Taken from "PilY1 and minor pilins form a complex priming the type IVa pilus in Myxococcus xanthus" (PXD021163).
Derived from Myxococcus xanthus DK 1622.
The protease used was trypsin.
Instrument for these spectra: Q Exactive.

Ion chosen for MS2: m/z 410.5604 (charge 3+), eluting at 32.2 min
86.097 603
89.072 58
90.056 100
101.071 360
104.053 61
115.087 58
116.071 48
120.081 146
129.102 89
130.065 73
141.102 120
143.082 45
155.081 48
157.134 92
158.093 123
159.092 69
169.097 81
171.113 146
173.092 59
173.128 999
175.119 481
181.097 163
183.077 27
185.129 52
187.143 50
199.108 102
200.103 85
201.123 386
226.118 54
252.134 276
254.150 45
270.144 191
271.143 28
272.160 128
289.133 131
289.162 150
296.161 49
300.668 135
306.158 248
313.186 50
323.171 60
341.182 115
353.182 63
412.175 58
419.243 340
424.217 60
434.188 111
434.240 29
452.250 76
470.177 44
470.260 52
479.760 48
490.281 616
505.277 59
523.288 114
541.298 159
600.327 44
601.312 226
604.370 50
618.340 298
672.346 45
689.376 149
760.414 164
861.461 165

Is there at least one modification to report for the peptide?
No reportable modification.

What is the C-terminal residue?
Arginine (R)

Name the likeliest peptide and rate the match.
TVAPTAAQALMR
Estimated confidence: 99%

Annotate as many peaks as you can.
86.097 [L/I immonium], 101.071 [Q immonium], 104.053 [M immonium], 115.087 [int AA-CO], 141.102 [int AP-CO], 143.082 [int AA], 155.081 [int TA-H2O], 157.134 [int AL-CO], 158.093 [y1-NH3+], 169.097 [int AP], 171.113 [int VA], 173.092 [int TA], 173.128 [a2+], 175.119 [y1+], 181.097 [int PT-H2O], 185.129 [int AL], 199.108 [int PT], 200.103 [int AQ], 201.123 [b2+], 252.134 [int APT-H2O], 254.150 [b3-H2O+], 270.144 [int APT], 272.160 [b3+], 289.133 [y2-NH3+], 306.158 [y2+], 313.186 [int QAL], 341.182 [int APTA], 419.243 [y3+], 452.250 [b5-H2O+], 470.260 [b5+], 479.760 [y9++], 490.281 [y4+], 523.288 [b6-H2O+], 541.298 [b6+], 601.312 [y5-NH3+], 618.340 [y5+], 672.346 [y6-NH3+], 689.376 [y6+], 760.414 [y7+], 861.461 [y8+]

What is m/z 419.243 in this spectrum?
m/z 419.243, ion y3+, the last 3 residues (LMR), charge 1+.

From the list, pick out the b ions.
b2, b3, b5 and b6.

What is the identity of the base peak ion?
The peak at m/z 173.128 is assigned to a2+, which represents the first 2 residues (TV), charge 1+, minus CO.